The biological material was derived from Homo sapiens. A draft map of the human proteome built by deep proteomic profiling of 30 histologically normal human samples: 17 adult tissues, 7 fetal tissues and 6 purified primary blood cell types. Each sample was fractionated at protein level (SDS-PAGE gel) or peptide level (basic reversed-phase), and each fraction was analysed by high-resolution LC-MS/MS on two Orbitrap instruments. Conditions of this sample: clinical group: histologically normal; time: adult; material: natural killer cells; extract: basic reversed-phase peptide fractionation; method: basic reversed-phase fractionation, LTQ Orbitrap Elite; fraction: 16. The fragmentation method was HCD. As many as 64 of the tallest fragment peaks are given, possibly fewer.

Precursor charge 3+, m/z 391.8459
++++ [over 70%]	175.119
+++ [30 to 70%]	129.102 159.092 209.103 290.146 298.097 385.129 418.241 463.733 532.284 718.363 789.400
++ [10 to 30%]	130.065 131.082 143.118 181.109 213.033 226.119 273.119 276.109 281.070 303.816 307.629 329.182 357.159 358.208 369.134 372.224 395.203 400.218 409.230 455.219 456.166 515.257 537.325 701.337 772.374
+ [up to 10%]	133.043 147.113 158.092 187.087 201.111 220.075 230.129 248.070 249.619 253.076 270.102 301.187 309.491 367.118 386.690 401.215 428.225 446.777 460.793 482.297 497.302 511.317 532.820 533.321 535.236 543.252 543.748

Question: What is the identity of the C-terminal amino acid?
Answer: Arginine, R.

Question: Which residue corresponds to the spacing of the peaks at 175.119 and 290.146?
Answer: The spacing of 115.027 matches aspartate (D), whose residue mass is 115.027.

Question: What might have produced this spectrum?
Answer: SC(cam)HAWNKDR
Probability: 99%
Also possible: none in contention

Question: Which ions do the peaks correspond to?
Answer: y1 = 175.119 | y2 = 290.146 | y3 = 418.241 | y4 = 532.284 | y5 = 718.363 | y6 = 789.400 | y6 2+ = 395.203 | y7 2+ = 463.733 | y7 3+ = 309.491 | y8 2+ = 543.748 | b2 = 248.070 | b3 = 385.129 | b4 = 456.166 | y1-NH3 = 158.092 | y2-NH3 = 273.119 | y3-NH3 = 401.215 | y3-NH3 2+ = 201.111 | y4-NH3 = 515.257 | y5-NH3 = 701.337 | y6-NH3 = 772.374 | y6-NH3 2+ = 386.690 | y7-NH3 2+ = 455.219 | y8-NH3 2+ = 535.236 | b3-H2O = 367.118 | a2 = 220.075 | HA-CO internal = 181.109 | HA internal = 209.103 | C(cam)H-CO internal = 270.102 | C(cam)H internal = 298.097 | C(cam)HA internal = 369.134 | imm. C(cam) = 133.043 | imm. W = 159.092